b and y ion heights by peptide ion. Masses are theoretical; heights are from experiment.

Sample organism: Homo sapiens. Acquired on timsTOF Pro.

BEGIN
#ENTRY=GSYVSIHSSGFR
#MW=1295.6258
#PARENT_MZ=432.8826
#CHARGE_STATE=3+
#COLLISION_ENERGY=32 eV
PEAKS
[322.187,41] y2
[345.670,88] y6++
[445.728,100] y8++
[466.241,87] y4
[488.230,48] b10++
[495.262,67] y9++
[553.273,53] y5
[690.332,39] y6
[890.448,59] y8
END

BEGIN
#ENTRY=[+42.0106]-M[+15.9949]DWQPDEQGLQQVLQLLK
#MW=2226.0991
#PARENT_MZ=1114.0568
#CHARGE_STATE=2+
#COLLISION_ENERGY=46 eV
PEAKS
[260.197,56] y2
[305.080,100] b2
[373.281,46] y3
[491.159,72] b3
[501.340,14] y4
[614.424,62] y5
[619.218,65] b4
[713.492,15] y6
[841.551,46] y7
[960.340,10] b7
[969.609,48] y8
[1139.715,39] y10
[1608.896,42] y14
[1613.690,46] b13
END

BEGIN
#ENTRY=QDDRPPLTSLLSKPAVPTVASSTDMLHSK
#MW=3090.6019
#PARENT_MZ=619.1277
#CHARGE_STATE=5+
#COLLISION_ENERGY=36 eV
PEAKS
[371.204,53] y3
[484.288,45] y4
[503.237,74] y9++
[505.749,58] b9++
[515.221,38] b4
[615.328,57] y5
[638.814,100] y12++
[662.349,54] b12++
[730.355,71] y6
[822.410,23] b7
[831.403,49] y7
[859.975,89] b16++
[918.435,34] y8
[923.458,27] b8
[1005.467,23] y9
[1010.490,20] b9
[1076.504,30] y10
[1236.658,29] b11
[1323.690,18] b12
[1373.673,5] y13
END